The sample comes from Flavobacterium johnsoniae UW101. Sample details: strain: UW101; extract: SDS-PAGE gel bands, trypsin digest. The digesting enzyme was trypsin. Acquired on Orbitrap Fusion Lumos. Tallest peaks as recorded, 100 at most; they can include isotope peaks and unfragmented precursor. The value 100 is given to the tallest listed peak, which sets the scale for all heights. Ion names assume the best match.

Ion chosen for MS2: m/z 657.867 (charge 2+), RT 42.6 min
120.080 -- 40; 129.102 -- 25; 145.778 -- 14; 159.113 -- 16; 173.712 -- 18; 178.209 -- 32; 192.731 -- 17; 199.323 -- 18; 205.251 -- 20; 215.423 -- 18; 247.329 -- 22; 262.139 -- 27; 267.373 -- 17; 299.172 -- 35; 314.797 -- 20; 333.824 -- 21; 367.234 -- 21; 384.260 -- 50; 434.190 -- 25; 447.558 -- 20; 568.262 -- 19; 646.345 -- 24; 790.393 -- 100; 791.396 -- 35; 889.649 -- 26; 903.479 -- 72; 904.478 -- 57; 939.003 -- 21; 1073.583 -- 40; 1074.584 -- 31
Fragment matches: 262.139 [y2]; 434.190 [y4]; 646.345 [y6]; 790.393 [y8]; 903.479 [y9]; 1073.583 [y11]; 299.172 [b4]; 129.102 [y1-18]; 791.396 [y8 13C]; 904.478 [y9 13C]; 1074.584 [y11 13C]
Best hit: AGLGLLGSIVGDDK
Confidence in the match: confident
Competing matches: none found
Mods: none; Formula: C57H99N15O20; Theoretical neutral mass: 1313.7191 Da; Matched intensity: 52%; Bond coverage: 7 of 13; Measured neutral mass: 1313.719 Da; Order not fixed by the main ion series: A1-L3, G7-S8, I9-V10, G11-D12, D13-K14